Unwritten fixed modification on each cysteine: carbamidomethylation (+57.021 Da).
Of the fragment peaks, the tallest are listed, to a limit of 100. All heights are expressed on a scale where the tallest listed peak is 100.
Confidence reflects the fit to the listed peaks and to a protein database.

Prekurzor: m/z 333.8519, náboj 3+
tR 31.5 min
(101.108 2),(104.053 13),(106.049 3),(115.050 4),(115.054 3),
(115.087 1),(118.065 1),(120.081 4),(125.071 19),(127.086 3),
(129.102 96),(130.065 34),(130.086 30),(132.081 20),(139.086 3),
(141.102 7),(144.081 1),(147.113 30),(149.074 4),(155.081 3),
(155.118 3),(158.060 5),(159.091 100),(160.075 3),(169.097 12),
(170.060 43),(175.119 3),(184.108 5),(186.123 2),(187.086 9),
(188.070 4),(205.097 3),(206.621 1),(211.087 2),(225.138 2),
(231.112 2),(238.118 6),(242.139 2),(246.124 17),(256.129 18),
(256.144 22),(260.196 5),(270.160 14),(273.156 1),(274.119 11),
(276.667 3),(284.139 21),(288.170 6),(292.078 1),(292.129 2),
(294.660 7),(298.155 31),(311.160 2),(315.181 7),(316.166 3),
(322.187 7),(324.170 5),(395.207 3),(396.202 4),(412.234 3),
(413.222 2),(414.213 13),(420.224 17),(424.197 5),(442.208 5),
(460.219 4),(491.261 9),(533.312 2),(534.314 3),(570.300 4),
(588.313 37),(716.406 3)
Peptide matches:
#1 PWKPASWK, probability 0.99
PTMs: none | Chemical formula: C50H70N12O10 | Precursor error: +0.1 ppm | Share of listed intensity explained: 54% | Backbone bonds with an ion: 5 of 7 | Neutral mass: 998.534 Da
Explained peaks:
ion	m/z
imm(W)	159.091
y1-H2O	129.102
y5	588.313
y1	147.113
y1-NH3	130.086
a2	256.144
b2	284.139
internal-PAS	256.129
y3	420.224
y4	491.261
y2-H2O	315.181
y5++	294.660
internal-PAS-H2O	238.118
internal-PASW	442.208
y5-H2O	570.300
y2-NH3	316.166
b3-NH3	395.207
y6	716.406
b3	412.234
imm(K)	101.108
b3++	206.621

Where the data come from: Organism(s): Mus musculus. Sample conditions: strain: CD1; material: plasma; extract: heparin-bound fraction; health: normal pancreas. Digested with trypsin. Spectra were acquired on Q Exactive.